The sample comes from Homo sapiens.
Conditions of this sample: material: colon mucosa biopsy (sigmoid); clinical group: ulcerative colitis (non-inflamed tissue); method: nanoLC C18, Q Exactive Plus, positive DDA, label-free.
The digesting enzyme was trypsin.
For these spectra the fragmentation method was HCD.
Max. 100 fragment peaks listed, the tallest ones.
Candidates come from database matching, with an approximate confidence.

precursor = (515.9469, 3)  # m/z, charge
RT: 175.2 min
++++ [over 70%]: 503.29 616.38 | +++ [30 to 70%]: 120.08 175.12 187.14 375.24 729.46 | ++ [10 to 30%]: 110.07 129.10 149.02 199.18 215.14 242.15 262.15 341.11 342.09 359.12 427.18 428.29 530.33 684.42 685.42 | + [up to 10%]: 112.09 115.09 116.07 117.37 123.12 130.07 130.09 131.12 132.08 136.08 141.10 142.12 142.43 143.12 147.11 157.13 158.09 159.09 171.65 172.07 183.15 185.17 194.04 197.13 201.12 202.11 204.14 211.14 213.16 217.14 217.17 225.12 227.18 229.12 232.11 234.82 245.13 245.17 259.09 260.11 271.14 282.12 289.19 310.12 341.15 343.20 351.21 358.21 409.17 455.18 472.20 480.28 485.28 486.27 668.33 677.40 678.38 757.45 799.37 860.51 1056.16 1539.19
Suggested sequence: TIQN[Deamidated]DIMLLQLSR [good, 95%]; else TIQ[Deamidated]NDIMLLQLSR [speculative, 5%]
The site of the modification is ambiguous.
Modified residues: deamidation on N4
Elemental formula: C66H116N18O22S
Precursor mass error: -2.8 ppm
Cleavages seen: 9 of 12
From protein: Cathepsin G (CTSG, P08311)
Protein positions: 104-116
Taxon: Homo sapiens
Precursor neutral mass: 1544.819 Da
Residues whose order the peaks leave open: T1-I2, N4-I6
Identified fragments (best match):
112.09,imm R-NH3
158.09,y1-NH3
175.12,y1
187.14,a2
197.13,b2-H2O
199.18,int LL-CO
201.12,int LS
215.14,b2
227.18,int LL
229.12,int DI
242.15,int IQ
245.13,y2-NH3
262.15,y2
343.20,b3
358.21,y3-NH3
359.12,int QN[Deamidated]D
375.24,y3
472.20,int IQN[Deamidated]D
485.28,y4-H2O
486.27,y4-NH3
503.29,y4
616.38,y5
668.33,b6-H2O
729.46,y6
799.37,b7-H2O
860.51,y7